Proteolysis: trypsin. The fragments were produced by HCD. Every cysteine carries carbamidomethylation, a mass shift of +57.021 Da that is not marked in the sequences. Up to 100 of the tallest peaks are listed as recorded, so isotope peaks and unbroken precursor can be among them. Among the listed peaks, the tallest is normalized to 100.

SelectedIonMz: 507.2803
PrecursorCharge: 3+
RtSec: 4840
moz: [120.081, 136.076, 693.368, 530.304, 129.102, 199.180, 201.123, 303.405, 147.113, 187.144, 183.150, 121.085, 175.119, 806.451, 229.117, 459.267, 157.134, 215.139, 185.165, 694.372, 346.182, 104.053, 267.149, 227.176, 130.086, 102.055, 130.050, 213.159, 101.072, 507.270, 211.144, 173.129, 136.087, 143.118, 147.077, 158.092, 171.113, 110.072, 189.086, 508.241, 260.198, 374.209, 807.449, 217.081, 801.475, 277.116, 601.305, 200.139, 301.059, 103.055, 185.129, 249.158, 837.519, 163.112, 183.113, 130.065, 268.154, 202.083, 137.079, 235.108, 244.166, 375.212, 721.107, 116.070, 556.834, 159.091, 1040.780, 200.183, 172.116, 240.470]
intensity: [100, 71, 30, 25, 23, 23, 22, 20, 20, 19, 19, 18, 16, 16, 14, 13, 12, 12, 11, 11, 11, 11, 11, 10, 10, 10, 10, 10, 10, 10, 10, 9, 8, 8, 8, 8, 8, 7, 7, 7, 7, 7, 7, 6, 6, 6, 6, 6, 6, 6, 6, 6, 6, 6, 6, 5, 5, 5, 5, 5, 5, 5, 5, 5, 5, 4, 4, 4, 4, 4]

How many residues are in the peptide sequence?
Residues: 14.

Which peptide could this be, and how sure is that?
TLNANSIIYALNGR [firm]

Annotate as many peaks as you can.
136.076 imm Y; 137.079 imm Y 13C; 158.092 y1-NH3; 175.119 y1; 187.144 a2; 215.139 b2; 346.182 y3; 459.267 y4; 530.304 y5; 693.368 y6; 694.372 y6 13C; 806.451 y7; 807.449 y7 13C

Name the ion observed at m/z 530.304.
The peak at m/z 530.304 is assigned to y5, which represents the last 5 residues (ALNGR), charge 1+.

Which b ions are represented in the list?
b2.

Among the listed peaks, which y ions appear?
y1, y3, y4, y5, y6 and y7.

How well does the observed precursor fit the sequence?
Theoretical m/z = 507.2791, thus error = +2.4 ppm.